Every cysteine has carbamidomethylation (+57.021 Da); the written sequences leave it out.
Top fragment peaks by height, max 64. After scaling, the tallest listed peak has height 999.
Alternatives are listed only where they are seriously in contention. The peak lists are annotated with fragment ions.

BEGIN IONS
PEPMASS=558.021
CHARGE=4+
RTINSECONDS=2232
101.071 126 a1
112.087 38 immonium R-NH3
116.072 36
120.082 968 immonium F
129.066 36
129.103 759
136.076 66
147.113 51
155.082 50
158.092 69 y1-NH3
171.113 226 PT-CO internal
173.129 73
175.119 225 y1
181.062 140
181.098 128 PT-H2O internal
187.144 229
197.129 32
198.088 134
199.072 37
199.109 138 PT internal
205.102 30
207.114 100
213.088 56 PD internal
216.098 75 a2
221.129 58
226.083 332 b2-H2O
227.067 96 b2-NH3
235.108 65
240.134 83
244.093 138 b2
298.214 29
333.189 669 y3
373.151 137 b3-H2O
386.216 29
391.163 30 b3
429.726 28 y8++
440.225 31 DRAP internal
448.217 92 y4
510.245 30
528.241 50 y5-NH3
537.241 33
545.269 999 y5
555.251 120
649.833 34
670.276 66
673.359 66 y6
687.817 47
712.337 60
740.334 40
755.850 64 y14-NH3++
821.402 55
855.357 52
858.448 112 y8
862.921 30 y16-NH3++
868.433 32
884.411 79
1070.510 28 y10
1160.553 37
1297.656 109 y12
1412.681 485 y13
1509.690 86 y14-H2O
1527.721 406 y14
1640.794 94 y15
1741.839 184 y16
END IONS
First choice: QDFPTIN(+0.98)DRAPDGQKPDGTR
P(correct): 90%
Competing matches: none found
Mods: deamidation on N7
Explained intensity: 70%
Bond coverage: 14 of 19
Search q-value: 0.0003
Source protein: Chemotaxis protein CheY (cheY, A0A0B7GSC5)
Location: 5-24

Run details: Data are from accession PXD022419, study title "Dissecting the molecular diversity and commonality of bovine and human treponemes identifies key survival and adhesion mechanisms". Sample details: material: cell pellet. The proteins were cleaved with trypsin. The instrument was Q Exactive.